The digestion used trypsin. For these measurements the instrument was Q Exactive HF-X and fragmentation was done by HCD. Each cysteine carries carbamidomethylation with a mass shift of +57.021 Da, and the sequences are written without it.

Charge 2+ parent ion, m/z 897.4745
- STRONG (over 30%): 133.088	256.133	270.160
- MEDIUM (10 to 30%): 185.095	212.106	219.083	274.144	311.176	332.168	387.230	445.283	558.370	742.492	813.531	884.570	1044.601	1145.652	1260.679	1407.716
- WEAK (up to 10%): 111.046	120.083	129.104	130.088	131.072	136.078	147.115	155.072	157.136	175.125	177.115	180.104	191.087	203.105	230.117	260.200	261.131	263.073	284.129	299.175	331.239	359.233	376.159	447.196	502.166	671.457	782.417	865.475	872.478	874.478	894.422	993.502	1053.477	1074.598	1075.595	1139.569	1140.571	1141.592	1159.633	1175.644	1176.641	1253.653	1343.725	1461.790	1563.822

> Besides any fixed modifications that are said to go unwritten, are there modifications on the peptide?
Yes, this peptide has oxidation on M5.

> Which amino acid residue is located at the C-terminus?
That is lysine (K).

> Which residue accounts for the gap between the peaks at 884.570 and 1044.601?
A gap of 160.031 fits cysteine (C) with carbamidomethylation, residue mass 160.031.

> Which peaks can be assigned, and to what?
147.115 [y1], 260.200 [y2], 331.239 [y3], 445.283 [y4], 558.370 [y5], 671.457 [y6], 742.492 [y7], 813.531 [y8], 884.570 [y9], 1044.601 [y10], 1145.652 [y11], 1260.679 [y12], 1407.716 [y13], 203.105 [b2], 274.144 [b3], 387.230 [b4], 129.104 [y1-H2O], 130.088 [y1-NH3], 1343.725 [y13-CH4SO], 185.095 [b2-H2O], 256.133 [b3-H2O], 359.233 [a4], 865.475 [precursor-CH4SO²⁺], 261.131 [int. LM[Oxidation]], 263.073 [int. M[Oxidation]D], 299.175 [int. LNA], 376.159 [int. LM[Oxidation]D], 447.196 [int. ALM[Oxidation]D]

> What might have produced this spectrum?
#1 TTALM[Oxidation]DTCAAAILNAIK - firm, 99%
Further peaks fit a co-eluting peptide: M[Oxidation]ALGDLTTVTEDLQIR (2+, m/z 896.47): 219.083 [b2], 332.168 [b3], 874.478 [y7], 1074.598 [y9], 1175.644 [y10]